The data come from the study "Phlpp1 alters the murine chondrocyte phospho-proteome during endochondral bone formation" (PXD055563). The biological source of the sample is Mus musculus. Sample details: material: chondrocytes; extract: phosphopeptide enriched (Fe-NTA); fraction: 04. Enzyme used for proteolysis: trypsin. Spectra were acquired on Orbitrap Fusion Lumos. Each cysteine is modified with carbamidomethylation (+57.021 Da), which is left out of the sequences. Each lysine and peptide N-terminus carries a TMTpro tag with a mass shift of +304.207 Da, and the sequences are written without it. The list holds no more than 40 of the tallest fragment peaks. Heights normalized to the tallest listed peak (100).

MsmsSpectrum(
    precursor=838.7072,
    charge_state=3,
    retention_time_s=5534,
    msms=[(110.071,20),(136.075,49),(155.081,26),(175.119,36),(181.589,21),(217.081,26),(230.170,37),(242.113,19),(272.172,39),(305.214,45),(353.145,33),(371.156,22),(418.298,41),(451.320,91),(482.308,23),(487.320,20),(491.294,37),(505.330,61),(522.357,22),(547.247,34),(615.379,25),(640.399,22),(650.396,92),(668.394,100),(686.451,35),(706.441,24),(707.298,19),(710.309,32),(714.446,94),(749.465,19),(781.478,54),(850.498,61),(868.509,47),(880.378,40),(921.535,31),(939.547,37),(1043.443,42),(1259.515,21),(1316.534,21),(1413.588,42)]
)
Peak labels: 175.119 = y1 | 418.298 = b1 | 505.330 = b2 | 668.394 = b3 | 781.478 = b4 | 868.509 = b5 | 939.547 = b6 | 547.247 = y5-H3PO4 | 710.309 = y6-H3PO4 | 487.320 = b2-H2O | 850.498 = b5-H2O | 921.535 = b6-H2O | 640.399 = a3 | 155.081 = int PG | 217.081 = int SE | 242.113 = int PGS | 371.156 = int PGSE | 136.075 = imm(Y) | 305.214 = cleaved tag
Possible sequences:
#1 LSYLSAPGSEYSM[Oxidation]YS[Phospho]TDSR 0.40
#2 LSYLSAPGSEYSM[Oxidation]YSTDS[Phospho]R 0.30
#3 LSYLSAPGSEYSM[Oxidation]YST[Phospho]DSR 0.25
Localization is not certain.
Protein: Tight junction protein 1 (Tjp1, P39447) | Location: 820-838 | Protein's organism: Mus musculus